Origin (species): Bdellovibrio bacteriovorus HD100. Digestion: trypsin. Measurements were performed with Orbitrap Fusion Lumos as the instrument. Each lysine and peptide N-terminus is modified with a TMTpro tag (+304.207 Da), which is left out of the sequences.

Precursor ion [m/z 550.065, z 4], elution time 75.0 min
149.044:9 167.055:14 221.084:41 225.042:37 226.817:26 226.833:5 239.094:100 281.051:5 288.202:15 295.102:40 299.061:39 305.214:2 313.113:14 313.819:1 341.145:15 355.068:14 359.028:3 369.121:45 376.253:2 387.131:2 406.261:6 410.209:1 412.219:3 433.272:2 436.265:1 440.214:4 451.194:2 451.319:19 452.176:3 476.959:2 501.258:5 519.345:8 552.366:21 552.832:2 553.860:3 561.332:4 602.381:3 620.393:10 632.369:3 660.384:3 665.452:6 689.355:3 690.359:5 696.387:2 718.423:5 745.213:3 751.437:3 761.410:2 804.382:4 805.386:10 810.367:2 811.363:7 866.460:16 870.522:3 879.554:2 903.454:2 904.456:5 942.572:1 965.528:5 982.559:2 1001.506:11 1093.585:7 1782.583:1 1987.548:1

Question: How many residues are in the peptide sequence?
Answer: 14 residues.

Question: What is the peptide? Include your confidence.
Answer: TITMDVQPQDVITK
Posterior probability: 0.99

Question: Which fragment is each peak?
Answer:
451.319,y1
552.366,y2
665.452,y3
879.554,y5
552.832,y7²⁺
406.261,b1
519.345,b2
620.393,b3
751.437,b4
866.460,b5
965.528,b6
1093.585,b7
602.381,b3-H2O
305.214,whole tag

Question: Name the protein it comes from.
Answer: Band 7 protein (Bd2304, Q6MKS9), residues 61 to 74.

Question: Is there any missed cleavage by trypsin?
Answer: Zero.

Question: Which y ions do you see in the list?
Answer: y1, y2, y3, y5 and y7.

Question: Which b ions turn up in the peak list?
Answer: b1, b2, b3, b4, b5, b6 and b7.